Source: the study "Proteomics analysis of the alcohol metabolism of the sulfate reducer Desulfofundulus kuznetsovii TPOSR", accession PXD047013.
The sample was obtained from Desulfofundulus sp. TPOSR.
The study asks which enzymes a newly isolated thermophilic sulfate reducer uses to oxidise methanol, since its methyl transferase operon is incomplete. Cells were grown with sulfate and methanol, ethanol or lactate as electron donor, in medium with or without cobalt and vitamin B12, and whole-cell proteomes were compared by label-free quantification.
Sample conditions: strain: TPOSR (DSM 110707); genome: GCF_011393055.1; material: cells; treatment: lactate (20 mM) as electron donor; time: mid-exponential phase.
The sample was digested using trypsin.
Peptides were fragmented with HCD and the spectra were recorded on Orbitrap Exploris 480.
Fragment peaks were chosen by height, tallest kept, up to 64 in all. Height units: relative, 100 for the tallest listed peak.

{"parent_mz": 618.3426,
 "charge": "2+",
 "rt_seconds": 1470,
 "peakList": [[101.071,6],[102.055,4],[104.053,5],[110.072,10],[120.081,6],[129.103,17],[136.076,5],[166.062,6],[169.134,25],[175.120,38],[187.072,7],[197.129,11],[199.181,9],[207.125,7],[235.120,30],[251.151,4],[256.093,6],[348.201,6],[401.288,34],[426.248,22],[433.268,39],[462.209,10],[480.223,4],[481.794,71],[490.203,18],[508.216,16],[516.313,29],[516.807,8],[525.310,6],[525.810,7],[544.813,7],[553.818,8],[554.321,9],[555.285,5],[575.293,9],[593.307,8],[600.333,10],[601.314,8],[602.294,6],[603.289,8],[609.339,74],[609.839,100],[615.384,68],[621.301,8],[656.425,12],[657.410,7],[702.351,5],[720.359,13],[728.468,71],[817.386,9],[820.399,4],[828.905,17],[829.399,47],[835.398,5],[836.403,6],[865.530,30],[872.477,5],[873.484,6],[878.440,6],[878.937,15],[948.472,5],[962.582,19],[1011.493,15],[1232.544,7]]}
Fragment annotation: 102.055 = a1 | 110.072 = H immonium | 175.120 = y1 | 187.072 = b2 | 207.125 = internal-PH-CO | 235.120 = internal-PH | 251.151 = internal-HI | 256.093 = b3-H2O | 348.201 = internal-PHI | 401.288 = y3 | 433.268 = y7++ | 480.223 = a5 | 481.794 = y8++ | 490.203 = b5-H2O | 508.216 = b5 | 516.313 = y4 | 525.310 = y9++ | 525.810 = y9++ isotope | 544.813 = y10-H2O++ | 553.818 = y10++ | 554.321 = y10++ isotope | 593.307 = a6 | 603.289 = b6-H2O | 609.339 = prec-H2O++ | 609.839 = prec-H2O++ isotope | 615.384 = y5 | 621.301 = b6 | 728.468 = y6 | 817.386 = b8-H2O | 835.398 = b8 | 865.530 = y7 | 948.472 = b9 | 962.582 = y8
Best match: EGSPHIVDLIR
Match probability: 0.99
Alternative assignments: none found
Modifications: none | Theoretical neutral mass: 1234.6670 Da | Precursor error: +3.0 ppm | Share of listed intensity explained: 70% | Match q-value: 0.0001 | Neutral mass: 1234.671 Da